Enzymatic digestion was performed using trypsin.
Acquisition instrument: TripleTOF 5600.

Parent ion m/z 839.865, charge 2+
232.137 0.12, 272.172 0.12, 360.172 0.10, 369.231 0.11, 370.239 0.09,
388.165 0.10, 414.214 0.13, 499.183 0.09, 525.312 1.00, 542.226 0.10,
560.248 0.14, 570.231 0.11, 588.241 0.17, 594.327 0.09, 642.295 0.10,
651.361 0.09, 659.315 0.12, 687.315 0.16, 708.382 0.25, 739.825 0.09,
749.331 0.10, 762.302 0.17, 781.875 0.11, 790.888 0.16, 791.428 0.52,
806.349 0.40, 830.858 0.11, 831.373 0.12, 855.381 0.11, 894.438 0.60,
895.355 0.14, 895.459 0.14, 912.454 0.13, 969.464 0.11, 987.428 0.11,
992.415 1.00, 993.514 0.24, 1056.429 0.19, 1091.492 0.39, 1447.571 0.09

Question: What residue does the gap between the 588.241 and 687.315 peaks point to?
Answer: A gap of 99.074 fits valine (V), residue mass 99.068.

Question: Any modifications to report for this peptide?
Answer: Yes. The peptide carries the following: phosphorylation on S12.

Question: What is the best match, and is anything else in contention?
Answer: AESGGWVGEGGS(ph)PPVGR (99%)

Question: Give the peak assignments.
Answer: 232.137 [y2], 525.312 [y5], 560.248 [a6], 570.231 [b6-H2O], 588.241 [b6], 594.327 [y6-H3PO4], 651.361 [y7-H3PO4], 659.315 [a7], 687.315 [b7], 708.382 [y8-H3PO4], 739.825 [y15^2], 749.331 [y7], 790.888 [precursor-H3PO4^2], 806.349 [y8], 830.858 [precursor-H2O^2], 894.438 [y10-H3PO4], 987.428 [b11], 992.415 [y10], 993.514 [y11-H3PO4], 1056.429 [b12-H3PO4], 1091.492 [y11], 1447.571 [b15]

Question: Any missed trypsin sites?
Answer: The peptide contains none.

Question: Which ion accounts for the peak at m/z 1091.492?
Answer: The m/z 1091.492 peak is y11, meaning the last 11 residues (VGEGGSPPVGR), charge 1+.

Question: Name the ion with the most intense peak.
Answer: The peak at m/z 525.312 comes from y5, that is, the last 5 residues (PPVGR), charge 1+.

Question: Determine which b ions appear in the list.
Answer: b6, b7, b11 and b15.